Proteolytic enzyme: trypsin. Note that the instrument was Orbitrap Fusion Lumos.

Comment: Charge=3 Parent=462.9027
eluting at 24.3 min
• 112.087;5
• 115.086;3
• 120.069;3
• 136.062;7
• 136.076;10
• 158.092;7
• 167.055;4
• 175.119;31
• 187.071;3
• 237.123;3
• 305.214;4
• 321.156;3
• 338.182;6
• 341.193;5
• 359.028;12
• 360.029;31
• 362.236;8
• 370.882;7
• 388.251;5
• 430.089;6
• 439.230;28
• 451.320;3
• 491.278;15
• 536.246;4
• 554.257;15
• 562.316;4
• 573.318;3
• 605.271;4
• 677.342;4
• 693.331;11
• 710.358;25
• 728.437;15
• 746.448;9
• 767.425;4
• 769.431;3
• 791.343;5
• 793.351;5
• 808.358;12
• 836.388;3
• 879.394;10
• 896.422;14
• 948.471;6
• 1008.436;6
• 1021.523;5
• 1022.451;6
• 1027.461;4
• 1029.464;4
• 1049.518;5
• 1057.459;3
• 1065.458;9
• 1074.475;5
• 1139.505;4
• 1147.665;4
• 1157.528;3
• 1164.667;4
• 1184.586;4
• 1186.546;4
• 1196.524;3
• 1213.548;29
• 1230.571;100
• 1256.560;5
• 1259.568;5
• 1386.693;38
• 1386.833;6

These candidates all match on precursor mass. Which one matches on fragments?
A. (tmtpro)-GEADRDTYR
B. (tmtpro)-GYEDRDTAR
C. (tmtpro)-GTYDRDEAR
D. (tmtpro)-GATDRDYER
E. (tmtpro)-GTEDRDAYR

Answer: A

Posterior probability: 0.99
Matched peaks: 112.087: imm. R-NH3, 136.076: imm. Y, 158.092: y1-NH3, 175.119: y1, 305.214: intact tag, 321.156: y2-NH3, 338.182: y2, 362.236: b1, 439.230: y3, 491.278: b2, 536.246: y4-H2O, 554.257: y4, 562.316: b3, 677.342: b4, 693.331: y5-NH3, 710.358: y5, 808.358: y6-NH3, 879.394: y7-NH3, 896.422: y7, 948.471: b6, 1008.436: y8-NH3, 1021.523: a7, 1049.518: b7, 1386.693: precursor